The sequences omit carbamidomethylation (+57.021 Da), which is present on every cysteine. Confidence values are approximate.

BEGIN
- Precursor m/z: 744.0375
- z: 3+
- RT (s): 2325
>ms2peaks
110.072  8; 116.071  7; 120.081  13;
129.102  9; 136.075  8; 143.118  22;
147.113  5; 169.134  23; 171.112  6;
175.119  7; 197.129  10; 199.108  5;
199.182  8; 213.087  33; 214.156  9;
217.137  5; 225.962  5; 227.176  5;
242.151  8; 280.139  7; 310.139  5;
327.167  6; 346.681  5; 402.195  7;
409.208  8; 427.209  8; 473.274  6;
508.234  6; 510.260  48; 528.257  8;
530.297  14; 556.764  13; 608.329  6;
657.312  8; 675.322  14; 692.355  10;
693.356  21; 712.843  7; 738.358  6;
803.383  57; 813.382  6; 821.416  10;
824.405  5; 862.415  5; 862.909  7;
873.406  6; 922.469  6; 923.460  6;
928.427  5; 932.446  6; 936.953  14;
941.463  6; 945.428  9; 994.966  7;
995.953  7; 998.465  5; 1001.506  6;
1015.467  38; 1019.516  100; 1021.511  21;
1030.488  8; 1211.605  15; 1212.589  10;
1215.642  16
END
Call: AAHFTFQPDPVPTQYGPTQK (99%)
Modifications: none
Chemical formula: C103H148N26O30
Neutral mass: 2229.091 Da
Peptide ends: one end was not made by the enzyme
Ions assigned: 147.11 y1; 473.27 y4; 530.30 y5; 693.36 y6; 821.42 y7; 922.47 y8; 1019.52 y9; 510.26 y9^2; 1215.64 y11; 608.33 y11^2; 280.14 b3; 427.21 b4; 528.26 b5; 675.32 b6; 803.38 b7; 402.20 b7^2; 1015.47 b9; 508.23 b9^2; 556.76 b10^2; 1211.61 b11; 129.10 y1-H2O; 1001.51 y9-H2O; 657.31 b6-H2O; 738.36 precursor-NH3^3; 169.13 int PV-CO; 171.11 int PT-CO; 197.13 int PV; 199.11 int PT; 213.09 int PD; 310.14 int PDP; 327.17 int PTQ; 409.21 int PDPV; 110.07 H immonium; 120.08 F immonium; 136.08 Y immonium

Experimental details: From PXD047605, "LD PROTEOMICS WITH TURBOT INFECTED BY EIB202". Sample source (organism): Scophthalmus maximus. Sample conditions: material: liver lipid droplets; time: 48 hours post-injection; treatment: PBS injection (control). The protease used was trypsin. Instrument: Q Exactive HF (fragmentation by HCD).